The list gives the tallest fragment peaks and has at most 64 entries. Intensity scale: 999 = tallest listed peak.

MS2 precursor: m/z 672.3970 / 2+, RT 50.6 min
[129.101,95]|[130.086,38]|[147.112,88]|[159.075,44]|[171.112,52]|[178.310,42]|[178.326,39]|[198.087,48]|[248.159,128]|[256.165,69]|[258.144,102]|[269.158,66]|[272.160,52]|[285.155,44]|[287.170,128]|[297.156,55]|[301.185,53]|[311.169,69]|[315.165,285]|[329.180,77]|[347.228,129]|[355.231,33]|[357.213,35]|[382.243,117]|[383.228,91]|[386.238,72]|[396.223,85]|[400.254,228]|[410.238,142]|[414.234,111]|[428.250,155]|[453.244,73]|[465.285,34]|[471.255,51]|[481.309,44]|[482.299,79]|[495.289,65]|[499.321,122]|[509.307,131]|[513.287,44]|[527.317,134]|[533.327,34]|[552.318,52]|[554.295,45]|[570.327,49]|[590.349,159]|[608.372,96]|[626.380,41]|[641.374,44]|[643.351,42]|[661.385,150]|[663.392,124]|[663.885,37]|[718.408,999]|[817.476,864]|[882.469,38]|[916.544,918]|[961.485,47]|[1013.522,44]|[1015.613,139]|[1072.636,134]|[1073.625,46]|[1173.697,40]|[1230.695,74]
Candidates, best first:
#1 IGTGVVVGAGSVVTK: firm
Modifications: none | Formula: C59H106N16O19 | Monoisotopic mass: 1342.7820 Da | Mass error: -1.9 ppm | Precursor neutral mass: 1342.779 Da | Order taken from the database: S11-V12
Fragment annotation: 129.10 (y1-H2O); 130.09 (y1-NH3); 147.11 (y1); 159.08 (internal GT); 171.11 (b2); 248.16 (y2); 256.17 (internal GVV); 258.14 (internal TGV); 272.16 (b3); 285.16 (internal VGAG); 301.19 (a4); 311.17 (b4-H2O); 315.17 (internal GTGV); 329.18 (b4); 347.23 (y3); 355.23 (internal GVVV); 357.21 (internal TGVV); 400.25 (a5); 410.24 (b5-H2O); 428.25 (b5); 499.32 (a6); 509.31 (b6-H2O); 527.32 (b6); 533.33 (y5); 590.35 (y6); 608.37 (b7-H2O); 626.38 (b7); 661.39 (y7); 663.39 (p-H2O 2+); 663.89 (p-NH3 2+); 718.41 (y8); 817.48 (y9); 916.54 (y10); 1015.61 (y11); 1072.64 (y12); 1230.70 (y14)

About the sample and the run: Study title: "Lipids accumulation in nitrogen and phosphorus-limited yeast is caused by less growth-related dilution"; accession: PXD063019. The study covers Yarrowia lipolytica and Rhodotorula toruloides. Sample details: strain: IFO0880; material: cells; method: label-free data-dependent acquisition, Orbitrap Fusion Lumos. For digestion, trypsin was used. Dissociation method: HCD.